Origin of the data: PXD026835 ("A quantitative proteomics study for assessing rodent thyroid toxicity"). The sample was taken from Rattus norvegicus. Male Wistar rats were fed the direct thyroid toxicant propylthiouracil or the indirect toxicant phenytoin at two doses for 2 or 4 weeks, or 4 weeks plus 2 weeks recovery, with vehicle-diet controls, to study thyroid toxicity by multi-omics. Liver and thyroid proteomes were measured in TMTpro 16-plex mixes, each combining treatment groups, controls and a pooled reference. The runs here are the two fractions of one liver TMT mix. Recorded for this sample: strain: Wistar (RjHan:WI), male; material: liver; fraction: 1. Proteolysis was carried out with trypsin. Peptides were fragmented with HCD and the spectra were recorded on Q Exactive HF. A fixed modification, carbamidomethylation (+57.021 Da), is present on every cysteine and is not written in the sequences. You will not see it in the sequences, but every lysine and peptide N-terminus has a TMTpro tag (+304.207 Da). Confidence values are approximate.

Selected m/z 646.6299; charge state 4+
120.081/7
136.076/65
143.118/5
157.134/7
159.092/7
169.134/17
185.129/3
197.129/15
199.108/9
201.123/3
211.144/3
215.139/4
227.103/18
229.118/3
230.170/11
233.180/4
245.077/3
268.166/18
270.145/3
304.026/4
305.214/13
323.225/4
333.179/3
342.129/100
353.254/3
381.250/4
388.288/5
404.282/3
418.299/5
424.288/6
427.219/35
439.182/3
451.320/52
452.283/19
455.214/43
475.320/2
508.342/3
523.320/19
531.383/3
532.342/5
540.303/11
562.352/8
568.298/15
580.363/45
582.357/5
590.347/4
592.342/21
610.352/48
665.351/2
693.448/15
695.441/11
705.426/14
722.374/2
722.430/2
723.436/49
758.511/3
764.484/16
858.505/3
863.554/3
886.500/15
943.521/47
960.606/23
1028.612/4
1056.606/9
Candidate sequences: {"FASIYGIPEDIIPVAIEK": "50%", "FASLYGIPEDIIPVAIEK": "50%"}
The sequence fits with Ile and with Leu.
Precursor neutral mass: 2582.490 Da
Marked peaks, assuming the first: y1 (451.32), y2 (580.36), y3 (693.45), y4 (764.48), y5 (863.55), y6 (960.61), b1 (452.28), b2 (523.32), b3 (610.35), b4 (723.44), b5 (886.50), b6 (943.52), b7 (1056.61), y2-H2O (562.35), b3-H2O (592.34), b4-H2O (705.43), a1 (424.29), a3 (582.36), a4 (695.44), a5 (858.51), a7 (1028.61), AI-CO internal (157.13), PV-CO internal (169.13), AI internal (185.13), PV internal (197.13), PE-CO internal (199.11), SI internal (201.12), IP internal (211.14), PE internal (227.10), DI internal (229.12), ED internal (245.08), GIP internal (268.17), PED internal (342.13), IPVA internal (381.25), IPED internal (455.21), PEDII internal (568.30), PEDIIP internal (665.35), immonium F (120.08), immonium Y (136.08), intact tag (305.21)